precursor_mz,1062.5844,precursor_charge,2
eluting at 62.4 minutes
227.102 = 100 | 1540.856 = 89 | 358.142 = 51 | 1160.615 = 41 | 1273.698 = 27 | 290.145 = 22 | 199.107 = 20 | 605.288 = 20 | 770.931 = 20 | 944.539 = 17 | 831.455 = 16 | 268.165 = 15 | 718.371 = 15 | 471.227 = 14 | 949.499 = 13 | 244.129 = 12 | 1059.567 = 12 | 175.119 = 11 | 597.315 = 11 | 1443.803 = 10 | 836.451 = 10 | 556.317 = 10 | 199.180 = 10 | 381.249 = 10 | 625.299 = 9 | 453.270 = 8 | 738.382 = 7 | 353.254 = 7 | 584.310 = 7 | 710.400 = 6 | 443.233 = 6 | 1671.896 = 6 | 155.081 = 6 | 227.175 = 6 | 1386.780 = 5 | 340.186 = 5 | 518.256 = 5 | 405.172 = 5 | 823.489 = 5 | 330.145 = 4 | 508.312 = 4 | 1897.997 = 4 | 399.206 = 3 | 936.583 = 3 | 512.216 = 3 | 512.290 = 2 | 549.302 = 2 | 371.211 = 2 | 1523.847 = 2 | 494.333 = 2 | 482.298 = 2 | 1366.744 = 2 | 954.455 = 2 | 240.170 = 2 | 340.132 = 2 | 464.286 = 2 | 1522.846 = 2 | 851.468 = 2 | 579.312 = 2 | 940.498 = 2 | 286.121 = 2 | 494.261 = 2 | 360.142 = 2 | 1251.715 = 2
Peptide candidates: {"LLPEMPGLITDILLSLDDR": 0.99}
Molecular formula: C95H162N22O30S | Mass error: -0.3 ppm | Intensity explained: 89% | Bonds covered: 16 of 18 | From protein: Methanethiol oxidase (SELENBP1, Q13228) | Position in protein: 302-320 | Protein's organism: Homo sapiens | Measured neutral mass: 2123.154 Da
Fragment annotation: y1 (175.119) | y2 (290.145) | y3 (405.172) | y4 (518.256) | y5 (605.288) | y6 (718.371) | y7 (831.455) | y8 (944.539) | y9 (1059.567) | y10 (1160.615) | y11 (1273.698) | y12 (1386.780) | y13 (1443.803) | y14 (1540.856) | y14++ (770.931) | y15 (1671.896) | y15++ (836.451) | y17 (1897.997) | y17++ (949.499) | b2 (227.175) | b4 (453.270) | b5 (584.310) | b7 (738.382) | b8 (851.468) | y14-H2O (1522.846) | y17-H2O++ (940.498) | a2 (199.180) | a5 (556.317) | internal-PG (155.081) | internal-PE-CO (199.107) | internal-PE (227.102) | internal-PGL (268.165) | internal-MPG (286.121) | internal-PEM-H2O (340.132) | internal-LPE (340.186) | internal-PEM (358.142) | internal-PGLI (381.249) | internal-MPGL (399.206) | internal-LPEM (471.227) | internal-PGLIT (482.298) | internal-PEMPG (512.216) | internal-PEMPGL (625.299) | y14-H2O 13C (1523.847)

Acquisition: Species sampled: Homo sapiens. Method used for fragmentation: HCD.